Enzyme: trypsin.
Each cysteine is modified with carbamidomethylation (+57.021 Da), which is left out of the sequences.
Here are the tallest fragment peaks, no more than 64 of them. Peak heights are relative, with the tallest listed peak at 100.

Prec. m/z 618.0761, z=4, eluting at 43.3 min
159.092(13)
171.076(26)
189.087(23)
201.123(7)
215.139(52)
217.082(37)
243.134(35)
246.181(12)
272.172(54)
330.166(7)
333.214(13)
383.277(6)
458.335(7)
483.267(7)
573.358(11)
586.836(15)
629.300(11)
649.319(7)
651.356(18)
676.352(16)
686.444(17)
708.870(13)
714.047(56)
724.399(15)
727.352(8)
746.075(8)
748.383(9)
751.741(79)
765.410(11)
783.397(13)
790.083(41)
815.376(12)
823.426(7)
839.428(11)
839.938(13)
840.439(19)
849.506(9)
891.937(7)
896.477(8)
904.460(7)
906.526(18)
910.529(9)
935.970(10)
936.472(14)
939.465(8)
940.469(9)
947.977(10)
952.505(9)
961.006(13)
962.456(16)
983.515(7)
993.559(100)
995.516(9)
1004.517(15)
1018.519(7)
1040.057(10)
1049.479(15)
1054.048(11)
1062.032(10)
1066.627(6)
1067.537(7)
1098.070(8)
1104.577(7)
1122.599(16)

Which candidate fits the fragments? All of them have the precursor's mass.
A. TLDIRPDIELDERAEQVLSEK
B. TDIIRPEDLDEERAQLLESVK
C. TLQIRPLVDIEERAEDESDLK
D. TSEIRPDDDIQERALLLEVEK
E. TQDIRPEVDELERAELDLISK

Selected: B, TDIIRPEDLDEERAQLLESVK.

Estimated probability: 99%
What each peak is: 189.087 [a2], 217.082 [b2], 246.181 [y2], 330.166 [b3], 333.214 [y3], 383.277 [IIR internal], 586.836 [y10^2+], 649.319 [b11^2+], 651.356 [y11^2+], 676.352 [y17^3+], 708.870 [y12^2+], 714.047 [y18^3+], 751.741 [y19^3+], 765.410 [y13^2+], 790.083 [y20^3+], 935.970 [y16^2+], 936.472 [y16^2+ 13C], 939.465 [b16-17^2+], 940.469 [b8], 947.977 [b16^2+], 995.516 [b17-18^2+], 1004.517 [b17^2+]
Probably mixed in: LESGYLDLVVK (2+, m/z 618.35): 243.134 [b2], 458.335 [y4], 573.358 [y5], 686.444 [y6], 849.506 [y7], 906.526 [y8], 993.559 [y9], 1122.599 [y10]